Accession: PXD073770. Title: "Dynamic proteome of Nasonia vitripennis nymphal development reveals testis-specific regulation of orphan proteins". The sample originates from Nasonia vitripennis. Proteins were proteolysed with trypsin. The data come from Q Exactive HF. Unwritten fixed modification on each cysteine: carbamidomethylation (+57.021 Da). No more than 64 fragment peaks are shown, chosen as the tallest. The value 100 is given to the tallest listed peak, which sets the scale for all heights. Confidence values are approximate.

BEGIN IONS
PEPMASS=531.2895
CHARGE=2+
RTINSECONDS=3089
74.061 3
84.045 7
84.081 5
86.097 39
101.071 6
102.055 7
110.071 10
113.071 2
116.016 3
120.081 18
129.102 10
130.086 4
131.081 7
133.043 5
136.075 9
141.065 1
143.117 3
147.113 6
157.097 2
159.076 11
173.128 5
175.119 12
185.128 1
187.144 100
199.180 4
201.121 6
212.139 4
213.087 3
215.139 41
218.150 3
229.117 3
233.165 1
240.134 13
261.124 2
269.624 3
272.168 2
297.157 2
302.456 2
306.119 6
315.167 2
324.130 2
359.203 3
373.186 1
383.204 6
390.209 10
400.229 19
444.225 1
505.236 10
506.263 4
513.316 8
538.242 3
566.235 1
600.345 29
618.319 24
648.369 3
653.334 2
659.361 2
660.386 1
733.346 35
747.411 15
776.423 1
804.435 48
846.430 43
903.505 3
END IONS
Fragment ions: 175.119 y1 +R, 400.229 y3 +PQ, 513.316 y4 +L, 600.345 y5 +S, 747.411 y6 +F, 804.435 y7 +G, 903.505 y8 +V, 159.076 b2 +GT, 315.167 b4 +VG, 383.204 y3-NH3, 141.065 b2-H2O, 240.134 b3-H2O, 297.157 b4-H2O, 444.225 b5-H2O, 131.081 a2, 74.061 immonium T, 84.045 immonium Q-NH3, 86.097 immonium L/I, 101.071 immonium Q, 120.081 immonium F
Call: GTVGFSLPQR (0.99)
Theoretical neutral mass: 1060.5665 Da
Mass error: -2.0 ppm
Matched intensity: 39%
Backbone bonds with an ion: 7 of 9
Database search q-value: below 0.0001
Neutral mass: 1060.564 Da
Order not fixed by the main ion series: G1-T2, P8-Q9